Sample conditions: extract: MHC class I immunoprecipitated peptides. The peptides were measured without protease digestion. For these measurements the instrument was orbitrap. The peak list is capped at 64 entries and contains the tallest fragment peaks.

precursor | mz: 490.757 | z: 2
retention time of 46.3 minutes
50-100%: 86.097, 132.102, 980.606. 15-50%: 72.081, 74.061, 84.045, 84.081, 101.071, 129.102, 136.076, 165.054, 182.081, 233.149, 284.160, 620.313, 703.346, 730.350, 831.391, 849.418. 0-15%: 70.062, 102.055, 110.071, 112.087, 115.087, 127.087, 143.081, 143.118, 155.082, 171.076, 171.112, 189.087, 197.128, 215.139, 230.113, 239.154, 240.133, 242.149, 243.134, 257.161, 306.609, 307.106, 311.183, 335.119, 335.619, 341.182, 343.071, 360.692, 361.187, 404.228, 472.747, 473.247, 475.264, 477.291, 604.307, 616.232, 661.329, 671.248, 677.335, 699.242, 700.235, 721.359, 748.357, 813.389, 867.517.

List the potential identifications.
KQFAEGSTL
Estimated probability: 99%

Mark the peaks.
[(74.061, "Imm-T"), (84.045, "Imm-E-H2O"), (84.081, "Imm-K-NH3"), (86.097, "Imm-L/I"), (101.071, "Imm-Q"), (102.055, "Imm-E"), (132.102, "y1"), (215.139, "y2-H2O"), (233.149, "y2"), (239.154, "b2-H2O"), (240.133, "b2-NH3"), (257.161, "b2"), (404.228, "b3"), (475.264, "b4"), (604.307, "b5"), (661.329, "b6"), (730.350, "b7-H2O"), (748.357, "b7"), (831.391, "b8-H2O"), (849.418, "b8")]

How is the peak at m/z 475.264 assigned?
That's b4 at m/z 475.264, in other words the first 4 residues (KQFA), charge 1+.

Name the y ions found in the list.
y1 and y2.